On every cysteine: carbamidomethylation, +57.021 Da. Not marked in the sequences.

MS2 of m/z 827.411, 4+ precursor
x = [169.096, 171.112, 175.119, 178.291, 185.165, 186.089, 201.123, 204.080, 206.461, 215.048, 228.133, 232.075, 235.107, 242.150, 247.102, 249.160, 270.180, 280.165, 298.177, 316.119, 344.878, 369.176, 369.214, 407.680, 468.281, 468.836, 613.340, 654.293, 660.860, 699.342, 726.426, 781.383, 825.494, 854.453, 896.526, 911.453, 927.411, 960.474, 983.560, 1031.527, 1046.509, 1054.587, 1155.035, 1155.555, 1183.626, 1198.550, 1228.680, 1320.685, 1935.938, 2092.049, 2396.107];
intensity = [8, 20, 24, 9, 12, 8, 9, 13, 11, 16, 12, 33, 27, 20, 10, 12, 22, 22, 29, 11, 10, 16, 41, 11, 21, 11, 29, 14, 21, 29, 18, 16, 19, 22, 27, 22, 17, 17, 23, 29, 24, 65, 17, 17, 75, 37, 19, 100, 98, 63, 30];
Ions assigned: 171.112 -> AV internal, 175.119 -> y1+, 201.123 -> SI internal, 204.080 -> a2+, 232.075 -> b2+, 270.180 -> AVV internal, 280.165 -> PSI-H2O internal, 298.177 -> PSI internal, 468.281 -> PSIAV internal, 613.340 -> y5+, 660.860 -> y12++, 699.342 -> b7+, 726.426 -> y6+, 825.494 -> y7+, 896.526 -> y8+, 911.453 -> y17++, 983.560 -> y9+, 1046.509 -> y20++, 1054.587 -> y10+, 1155.035 -> y22++, 1183.626 -> y11+, 1198.550 -> y23++, 1320.685 -> y12+, 1935.938 -> y18+, 2092.049 -> y20+, 2396.107 -> y23+
Top candidate: ACPSIAVVLSGCGVNDGTEVHEASAVLSHITR (99%)
Formula: C138H228N42O48S2
Calculated mass: 3305.6133 Da
Neutral mass: 3305.615 Da
Order not shown by the fragments: A1-C2, P3-V7, V8-L9, G11-C12, G13-V14, D16-V20, S28-T31

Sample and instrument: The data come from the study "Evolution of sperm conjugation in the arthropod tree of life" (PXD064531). Recorded for this sample: organism: Cuerna striata; material: spermatostyles (pooled from several males); extract: SDS-PAGE gel slice, in-gel tryptic digest; fraction: gel slice 3. The digestion used trypsin. Acquisition was done on Orbitrap Fusion Lumos.